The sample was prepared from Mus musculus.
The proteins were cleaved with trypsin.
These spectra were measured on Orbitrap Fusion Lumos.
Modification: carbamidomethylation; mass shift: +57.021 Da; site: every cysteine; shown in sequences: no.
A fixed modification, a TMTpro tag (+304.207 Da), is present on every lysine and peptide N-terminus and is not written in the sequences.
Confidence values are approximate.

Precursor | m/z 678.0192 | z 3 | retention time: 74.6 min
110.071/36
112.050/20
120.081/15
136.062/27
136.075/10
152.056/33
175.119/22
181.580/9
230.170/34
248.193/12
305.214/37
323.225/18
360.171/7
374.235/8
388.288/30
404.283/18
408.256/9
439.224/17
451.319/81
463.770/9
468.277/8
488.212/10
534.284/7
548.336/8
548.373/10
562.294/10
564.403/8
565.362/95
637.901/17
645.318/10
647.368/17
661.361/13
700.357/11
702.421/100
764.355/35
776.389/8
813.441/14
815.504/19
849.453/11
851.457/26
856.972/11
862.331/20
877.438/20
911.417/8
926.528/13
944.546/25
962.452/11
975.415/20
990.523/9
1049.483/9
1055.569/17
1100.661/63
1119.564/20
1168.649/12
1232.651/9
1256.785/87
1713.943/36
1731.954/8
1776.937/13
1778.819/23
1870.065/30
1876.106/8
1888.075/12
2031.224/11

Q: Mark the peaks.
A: 451.319 (y1) | 565.362 (y2) | 702.421 (y3) | 815.504 (y4) | 408.256 (y4^2) | 944.546 (y5) | 862.331 (b4) | 975.415 (b5) | 548.336 (y2-NH3) | 926.528 (y5-H2O) | 463.770 (y5-H2O^2) | 764.355 (b4-H3PO4) | 877.438 (b5-H3PO4) | 911.417 (b5-CH4SO) | 990.523 (b6-H3PO4) | 1119.564 (b7-H3PO4) | 1232.651 (b8-H3PO4) | 110.071 (H immonium) | 305.214 (cleaved tag)

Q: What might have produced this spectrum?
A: S(+79.97)M(+15.99)ENLIELHNK (0.99)

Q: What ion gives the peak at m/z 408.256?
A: The ion y4^2 gives the peak at m/z 408.256; it corresponds to the last 4 residues (LHNK), charge 2+.

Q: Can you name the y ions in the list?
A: y1, y2, y3, y4 and y5.

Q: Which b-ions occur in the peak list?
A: b4 and b5.

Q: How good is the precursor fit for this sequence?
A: m/z calculated: 678.0192. Resulting error: 0.0 ppm.